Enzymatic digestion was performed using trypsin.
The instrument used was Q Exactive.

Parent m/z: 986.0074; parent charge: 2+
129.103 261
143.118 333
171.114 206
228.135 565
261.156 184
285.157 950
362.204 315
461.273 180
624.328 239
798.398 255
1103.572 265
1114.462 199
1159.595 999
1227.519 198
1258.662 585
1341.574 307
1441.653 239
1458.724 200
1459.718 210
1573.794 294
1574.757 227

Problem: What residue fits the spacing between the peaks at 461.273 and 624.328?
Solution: The residue matching the gap of 163.055 is tyrosine (Y), residue mass 163.063.

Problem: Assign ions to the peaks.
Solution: 261.156 y2 +NK, 362.204 y3 +T, 461.273 y4 +V, 624.328 y5 +Y, 1159.595 y10, 1258.662 y11 +V, 1458.724 y13 +AE, 171.114 b2 +GI, 285.157 b3 +N, 129.103 y1-H2O, 143.118 a2, 228.135 internal IN, 1459.718 y13+i

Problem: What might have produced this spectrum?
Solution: GINLDAEVGPHMLYVTNK, probability 99%

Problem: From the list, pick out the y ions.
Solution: y2, y3, y4, y5, y10, y11 and y13.